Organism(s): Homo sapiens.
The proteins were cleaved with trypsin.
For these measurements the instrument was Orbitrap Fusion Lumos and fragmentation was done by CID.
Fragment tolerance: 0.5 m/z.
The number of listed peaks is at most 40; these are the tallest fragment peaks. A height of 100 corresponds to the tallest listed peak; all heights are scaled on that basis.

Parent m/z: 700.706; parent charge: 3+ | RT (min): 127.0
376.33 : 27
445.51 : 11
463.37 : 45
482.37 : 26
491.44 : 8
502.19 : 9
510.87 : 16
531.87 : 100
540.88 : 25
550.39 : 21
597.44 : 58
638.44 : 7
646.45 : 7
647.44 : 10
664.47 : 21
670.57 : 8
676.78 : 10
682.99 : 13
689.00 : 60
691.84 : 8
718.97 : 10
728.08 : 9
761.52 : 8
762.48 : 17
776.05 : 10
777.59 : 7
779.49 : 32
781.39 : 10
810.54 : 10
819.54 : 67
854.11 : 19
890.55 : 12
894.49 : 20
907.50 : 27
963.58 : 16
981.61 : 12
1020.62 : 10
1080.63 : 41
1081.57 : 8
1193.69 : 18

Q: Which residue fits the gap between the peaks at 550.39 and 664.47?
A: With a residue mass of 114.04, asparagine (N) matches the gap of 114.08.

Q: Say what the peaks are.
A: 376.33 [y1+ +K(tmt)], 463.37 [y2+ +S], 550.39 [y3+ +S], 664.47 [y4+ +N], 779.49 [y5+ +D], 907.50 [y6+ +Q], 1020.62 [y7+ +L], 510.87 [y7++], 781.39 [b4+], 894.49 [b5+ +I], 981.61 [b6+ +S], 491.44 [b6++], 1080.63 [b7+ +V], 540.88 [b7++], 1193.69 [b8+ +L], 597.44 [b8++], 718.97 [b10++ +QD], 776.05 [b11++ +N], 819.54 [b12++ +S], 646.45 [y4-H2O+], 647.44 [y4-NH3+], 761.52 [y5-H2O+], 762.48 [y5-NH3+], 890.55 [y6-NH3+], 963.58 [b6-H2O+], 531.87 [b7-H2O++], 810.54 [b12-H2O++], 854.11 [b13-H2O++], 1081.57 [b7+ M+1]

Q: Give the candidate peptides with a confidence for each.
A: (tmt)-MYQEISVLQDNSSK(tmt) (near certain, 99%)

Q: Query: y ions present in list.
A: y1, y2, y3, y4, y5, y6 and y7.

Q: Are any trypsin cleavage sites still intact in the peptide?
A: None present.

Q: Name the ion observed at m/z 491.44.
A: The peak at m/z 491.44 belongs to b6++, i.e. the first 6 residues (MYQEIS), charge 2+.

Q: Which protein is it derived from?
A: Hemogen (HEMGN, Q9BXL5), residues 176 to 189.